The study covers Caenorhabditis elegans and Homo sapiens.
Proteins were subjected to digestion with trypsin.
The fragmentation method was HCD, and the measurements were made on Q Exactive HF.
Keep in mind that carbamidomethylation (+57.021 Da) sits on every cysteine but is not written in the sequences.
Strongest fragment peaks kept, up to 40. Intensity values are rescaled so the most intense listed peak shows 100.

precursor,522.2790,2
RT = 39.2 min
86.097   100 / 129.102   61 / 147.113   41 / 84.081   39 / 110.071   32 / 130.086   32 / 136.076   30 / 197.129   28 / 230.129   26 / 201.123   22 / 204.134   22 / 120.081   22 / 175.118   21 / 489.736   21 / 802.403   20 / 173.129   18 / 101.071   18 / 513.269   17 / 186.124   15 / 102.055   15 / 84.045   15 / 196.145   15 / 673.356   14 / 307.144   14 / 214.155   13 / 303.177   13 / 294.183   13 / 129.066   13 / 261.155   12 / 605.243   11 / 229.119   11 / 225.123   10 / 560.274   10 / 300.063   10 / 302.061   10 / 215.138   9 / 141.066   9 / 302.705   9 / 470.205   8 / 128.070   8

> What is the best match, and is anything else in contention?
QLEIQEQR (prob. 0.98)

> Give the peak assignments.
175.118 -> y1; 303.177 -> y2; 560.274 -> y4; 673.356 -> y5; 802.403 -> y6; 225.123 -> b2-17; 101.071 -> a1; 214.155 -> a2; 513.269 -> precursor-18^2+; 84.045 -> imm(E-18); 86.097 -> imm(L/I); 102.055 -> imm(E)

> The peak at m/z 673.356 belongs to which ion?
Ion y5 is the peak at m/z 673.356: the last 5 residues (IQEQR), charge 1+.

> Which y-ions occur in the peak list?
y1, y2, y4, y5 and y6.

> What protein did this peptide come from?
Transcriptional repressor NF-X1 homolog (nfx-1, Q18034, Caenorhabditis elegans), residues 144 to 151.

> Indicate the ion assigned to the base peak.
That peak, m/z 86.097, is imm(L/I): the immonium ion of leucine or isoleucine.